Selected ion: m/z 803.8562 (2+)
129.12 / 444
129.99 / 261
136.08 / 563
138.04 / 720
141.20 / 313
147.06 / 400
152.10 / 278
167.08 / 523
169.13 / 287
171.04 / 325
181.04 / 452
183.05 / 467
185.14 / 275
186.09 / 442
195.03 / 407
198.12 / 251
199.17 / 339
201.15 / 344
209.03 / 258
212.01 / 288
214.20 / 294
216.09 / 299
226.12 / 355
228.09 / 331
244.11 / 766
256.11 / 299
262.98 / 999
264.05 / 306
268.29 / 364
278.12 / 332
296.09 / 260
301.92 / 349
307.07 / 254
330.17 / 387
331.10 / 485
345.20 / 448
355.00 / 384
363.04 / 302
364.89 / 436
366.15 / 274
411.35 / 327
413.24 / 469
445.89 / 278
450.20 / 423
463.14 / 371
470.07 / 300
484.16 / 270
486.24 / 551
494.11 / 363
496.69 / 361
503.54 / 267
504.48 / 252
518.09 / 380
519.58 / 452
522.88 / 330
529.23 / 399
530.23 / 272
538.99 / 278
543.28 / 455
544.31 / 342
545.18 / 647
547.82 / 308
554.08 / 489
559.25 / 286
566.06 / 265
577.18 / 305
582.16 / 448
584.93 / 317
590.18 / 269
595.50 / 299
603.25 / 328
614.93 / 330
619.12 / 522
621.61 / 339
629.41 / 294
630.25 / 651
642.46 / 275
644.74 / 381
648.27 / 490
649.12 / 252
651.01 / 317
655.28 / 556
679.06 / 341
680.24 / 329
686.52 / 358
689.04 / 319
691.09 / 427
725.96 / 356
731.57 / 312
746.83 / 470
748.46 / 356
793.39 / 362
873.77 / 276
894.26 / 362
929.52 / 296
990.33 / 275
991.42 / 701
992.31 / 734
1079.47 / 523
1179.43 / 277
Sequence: YS(+79.97)PTSPTYSPTTPK
Probability correct: 95%
Mods: phosphorylation on S2
Calculated monoisotopic mass: 1605.6964 Da
Precursor error: +0.9 ppm
From protein: DNA-directed RNA polymerase II subunit RPB1 (Polr2a, P08775)
Precursor neutral mass: 1605.698 Da
Order not shown by the fragments: Y1-S2, P6-T7, P10-T11
Peak assignments: [(147.06, "y1"), (244.11, "y2"), (345.20, "y3"), (543.28, "y5"), (630.25, "y6"), (793.39, "y7"), (991.42, "y9"), (1179.43, "y11"), (590.18, "y11²⁺"), (331.10, "b2"), (529.23, "b4"), (226.12, "y2-H2O"), (330.17, "b3-H3PO4"), (518.09, "b5-H3PO4")]

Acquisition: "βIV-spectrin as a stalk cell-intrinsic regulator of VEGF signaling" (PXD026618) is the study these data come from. Source species: Mus musculus. The sample: material: endothelial cells; extract: phosphopeptide enrichment, Fe-NTA. The measurements were made on Orbitrap Fusion Lumos. Fragments were measured at unit resolution, so match them within 0.5 m/z.